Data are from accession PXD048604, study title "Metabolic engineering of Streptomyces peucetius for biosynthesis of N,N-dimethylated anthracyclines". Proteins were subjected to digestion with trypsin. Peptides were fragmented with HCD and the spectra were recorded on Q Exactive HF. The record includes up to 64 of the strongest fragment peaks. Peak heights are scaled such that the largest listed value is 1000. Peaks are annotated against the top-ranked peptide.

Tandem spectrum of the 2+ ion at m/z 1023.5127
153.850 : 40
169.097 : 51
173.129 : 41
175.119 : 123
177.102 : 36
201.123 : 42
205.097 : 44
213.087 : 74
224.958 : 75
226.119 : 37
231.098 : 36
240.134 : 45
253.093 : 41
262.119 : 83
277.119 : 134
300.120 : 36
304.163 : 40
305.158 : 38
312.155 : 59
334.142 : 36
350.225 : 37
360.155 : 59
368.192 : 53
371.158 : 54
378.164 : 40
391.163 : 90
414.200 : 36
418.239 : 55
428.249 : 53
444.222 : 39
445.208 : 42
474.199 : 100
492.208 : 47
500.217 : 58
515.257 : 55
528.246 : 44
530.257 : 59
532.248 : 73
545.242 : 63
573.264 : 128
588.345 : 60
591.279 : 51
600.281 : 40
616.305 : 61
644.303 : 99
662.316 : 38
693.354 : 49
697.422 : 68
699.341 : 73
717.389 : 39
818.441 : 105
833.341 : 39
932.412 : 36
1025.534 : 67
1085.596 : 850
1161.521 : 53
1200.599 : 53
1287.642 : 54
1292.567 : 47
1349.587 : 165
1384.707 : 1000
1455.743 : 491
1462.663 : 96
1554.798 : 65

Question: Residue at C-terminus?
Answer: Arginine (R)

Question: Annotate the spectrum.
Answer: y1 175.12 | y4 418.24 | y6 588.35 | y7 717.39 | y8 818.44 | y11 1085.60 | y13 1287.64 | y14 1384.71 | y15 1455.74 | y16 1554.80 | b3 262.12 | b4 391.16 | b5 492.21 | b6 591.28 | b7 662.32 | b5-H2O 474.20 | b6-H2O 573.26 | b7-H2O 644.30 | AP internal 169.10 | TV-CO internal 173.13 | GF-CO internal 177.10 | TV internal 201.12 | GF internal 205.10 | DP internal 213.09 | ET internal 231.10 | FE internal 277.12 | PSD internal 300.12 | GFE internal 334.14 | FET-H2O internal 360.16 | APSD internal 371.16 | FET internal 378.16

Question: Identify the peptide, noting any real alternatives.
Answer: GGFETVAPSDPAVTEAVAATR (99%)

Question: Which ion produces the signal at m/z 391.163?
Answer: mz=391.163; ion=b4; description=the first 4 residues (GGFE), charge 1+